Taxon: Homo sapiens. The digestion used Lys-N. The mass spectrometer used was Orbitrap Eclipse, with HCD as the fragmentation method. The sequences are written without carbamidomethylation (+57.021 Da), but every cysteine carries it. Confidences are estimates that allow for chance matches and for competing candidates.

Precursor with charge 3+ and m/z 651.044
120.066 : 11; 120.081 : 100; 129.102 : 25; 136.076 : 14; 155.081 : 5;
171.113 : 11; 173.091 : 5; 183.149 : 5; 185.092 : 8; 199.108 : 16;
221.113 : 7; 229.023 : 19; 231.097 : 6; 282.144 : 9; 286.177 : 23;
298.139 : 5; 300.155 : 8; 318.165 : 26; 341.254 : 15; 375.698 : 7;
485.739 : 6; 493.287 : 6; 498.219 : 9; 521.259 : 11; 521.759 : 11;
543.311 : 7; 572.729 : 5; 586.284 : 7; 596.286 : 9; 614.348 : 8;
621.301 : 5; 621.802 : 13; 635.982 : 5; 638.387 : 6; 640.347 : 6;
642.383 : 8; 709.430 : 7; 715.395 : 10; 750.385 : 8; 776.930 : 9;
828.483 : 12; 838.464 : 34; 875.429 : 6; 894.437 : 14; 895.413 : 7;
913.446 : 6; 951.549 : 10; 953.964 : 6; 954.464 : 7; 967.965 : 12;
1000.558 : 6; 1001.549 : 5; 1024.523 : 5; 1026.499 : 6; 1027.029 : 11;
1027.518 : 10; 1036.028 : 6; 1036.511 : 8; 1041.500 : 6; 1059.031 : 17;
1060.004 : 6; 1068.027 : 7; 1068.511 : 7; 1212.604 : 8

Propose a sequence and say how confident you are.
1. KLVPEAAEITASVKDLPGL | 99%

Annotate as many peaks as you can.
286.177 (y3); 642.383 (y6); 828.483 (y8); 1000.558 (y10); 341.254 (b3); 638.387 (b6); 709.430 (b7); 838.464 (b8); 951.549 (b9); 776.930 (b15++); 171.113 (y2-H2O)

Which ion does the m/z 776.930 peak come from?
mz=776.930; ion=b15++; description=the first 15 residues (KLVPEAAEITASVKD), charge 2+

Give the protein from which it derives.
Protein RUFY3 (RUFY3, Q7L099), residues 138 to 156.